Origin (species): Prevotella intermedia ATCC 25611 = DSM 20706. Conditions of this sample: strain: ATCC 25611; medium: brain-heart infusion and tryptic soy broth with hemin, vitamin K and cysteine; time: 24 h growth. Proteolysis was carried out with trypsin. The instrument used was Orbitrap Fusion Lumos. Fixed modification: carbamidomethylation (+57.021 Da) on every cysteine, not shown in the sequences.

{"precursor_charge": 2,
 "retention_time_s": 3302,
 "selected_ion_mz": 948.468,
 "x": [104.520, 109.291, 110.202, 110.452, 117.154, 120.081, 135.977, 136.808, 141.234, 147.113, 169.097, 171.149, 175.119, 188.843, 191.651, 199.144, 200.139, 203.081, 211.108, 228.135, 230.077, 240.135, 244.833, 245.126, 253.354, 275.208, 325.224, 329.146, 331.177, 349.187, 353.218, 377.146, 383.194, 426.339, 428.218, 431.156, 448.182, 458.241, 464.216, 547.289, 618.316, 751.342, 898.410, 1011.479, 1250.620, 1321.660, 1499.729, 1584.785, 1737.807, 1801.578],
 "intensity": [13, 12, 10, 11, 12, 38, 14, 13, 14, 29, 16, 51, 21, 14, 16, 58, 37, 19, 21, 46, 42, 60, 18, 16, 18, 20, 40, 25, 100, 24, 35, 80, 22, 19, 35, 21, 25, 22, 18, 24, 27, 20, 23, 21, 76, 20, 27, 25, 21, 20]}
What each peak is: y1 147.113; y2 349.187; y3 464.216; y5 751.342; y6 898.410; y10 1250.620; y11 1321.660; b2 199.144; b4 428.218; y2-H2O 331.177; a2 171.149; int. APA 240.135; int. VND 329.146; int. PAAI 353.218; int. NDF 377.146; int. NDFA 448.182; F immonium 120.081
ID: VVNDFAPAAIFTWDW(+15.99)K
Reliability: fairly high
Mods: oxidation on W15 | Elemental formula: C92H126N20O24 | Monoisotopic mass: 1894.9254 Da | Bonds covered: 9 of 15 | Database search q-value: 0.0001 | Observed mass: 1894.921 Da